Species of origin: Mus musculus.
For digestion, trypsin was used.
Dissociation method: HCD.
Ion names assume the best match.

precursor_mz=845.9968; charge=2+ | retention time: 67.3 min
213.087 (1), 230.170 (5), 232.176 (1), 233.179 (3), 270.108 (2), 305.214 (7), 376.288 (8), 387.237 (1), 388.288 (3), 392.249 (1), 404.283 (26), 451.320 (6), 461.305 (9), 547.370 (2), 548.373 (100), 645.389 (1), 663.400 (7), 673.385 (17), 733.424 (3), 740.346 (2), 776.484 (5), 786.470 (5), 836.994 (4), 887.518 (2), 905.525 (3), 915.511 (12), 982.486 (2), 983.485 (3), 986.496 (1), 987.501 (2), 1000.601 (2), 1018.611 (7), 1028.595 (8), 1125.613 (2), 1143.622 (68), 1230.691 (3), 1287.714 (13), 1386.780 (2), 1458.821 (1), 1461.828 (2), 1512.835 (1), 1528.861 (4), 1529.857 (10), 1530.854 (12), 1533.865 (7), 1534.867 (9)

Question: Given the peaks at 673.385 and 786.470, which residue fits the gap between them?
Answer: Delta = 113.085; match: leucine or isoleucine (L/I) (residue mass 113.084).

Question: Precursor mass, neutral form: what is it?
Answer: 1689.979 Da, found by subtracting 1.00728 from the m/z and multiplying the difference by 2.

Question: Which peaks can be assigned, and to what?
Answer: 213.087 = PD internal, 270.108 = GPD internal, 305.214 = whole tag, 376.288 = a1, 404.283 = b1, 451.320 = y1, 461.305 = b2, 548.373 = y2, 645.389 = y3-H2O, 663.400 = y3, 673.385 = b4, 776.484 = y4, 786.470 = b5, 836.994 = precursor-H2O(2+), 887.518 = y5-H2O, 905.525 = y5, 915.511 = b6, 1000.601 = y6-H2O, 1018.611 = y6, 1028.595 = b7, 1125.613 = b8-H2O, 1143.622 = b8, 1230.691 = y8, 1287.714 = y9

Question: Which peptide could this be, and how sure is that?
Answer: (+304.21)-VGPDLELDPK(+304.21)
Confidence: 0.99

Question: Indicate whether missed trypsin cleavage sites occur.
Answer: There are none.

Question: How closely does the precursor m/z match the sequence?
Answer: The calculated m/z comes out at 845.9972, for an error of -0.5 ppm.

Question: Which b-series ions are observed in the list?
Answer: b1, b2, b4, b5, b6, b7 and b8.